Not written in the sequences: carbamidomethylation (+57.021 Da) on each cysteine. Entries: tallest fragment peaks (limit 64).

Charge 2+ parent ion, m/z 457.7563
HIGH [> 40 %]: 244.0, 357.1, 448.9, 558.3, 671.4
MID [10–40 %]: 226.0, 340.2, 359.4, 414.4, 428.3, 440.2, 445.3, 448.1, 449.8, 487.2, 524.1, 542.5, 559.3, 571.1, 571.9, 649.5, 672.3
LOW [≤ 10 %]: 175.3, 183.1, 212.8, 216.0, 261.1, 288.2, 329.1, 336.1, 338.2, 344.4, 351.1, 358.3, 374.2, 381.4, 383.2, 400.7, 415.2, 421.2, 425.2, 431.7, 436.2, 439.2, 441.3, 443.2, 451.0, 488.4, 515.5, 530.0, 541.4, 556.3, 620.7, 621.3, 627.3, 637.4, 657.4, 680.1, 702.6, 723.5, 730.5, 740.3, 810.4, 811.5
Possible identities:
1. NELAQALR	0.99
PTMs: none
Chemical formula: C38H67N13O13
Precursor mass error: -0.1 ppm
Backbone bonds with an ion: 7 of 7
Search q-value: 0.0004
Organism: Ceratopteris richardii
Order taken from the database: none
What each peak is: 216.0 a2 | 226.0 b2-H2O | 244.0 b2 | 288.2 y2 | 329.1 a3 | 336.1 y6(2+) | 340.2 b3-NH3 | 357.1 b3 | 358.3 b3 13C | 400.7 y7(2+) | 428.3 b4 | 448.9 parent-H2O(2+) | 487.2 y4 | 488.4 y4 13C | 541.4 y5-NH3 | 556.3 b5 | 558.3 y5 | 559.3 y5 13C | 627.3 b6 | 671.4 y6 | 672.3 y6 13C | 740.3 b7

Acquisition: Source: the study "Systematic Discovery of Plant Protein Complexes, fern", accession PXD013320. Sampled organism(s): Ceratopteris richardii. Conditions of this sample: run type: fraction series; material: frond extract; extract: native extract, size exclusion chromatography. Enzymatic digestion was performed using trypsin. Measured on Orbitrap Fusion. Fragment masses are of low resolution, good to about 0.5 m/z.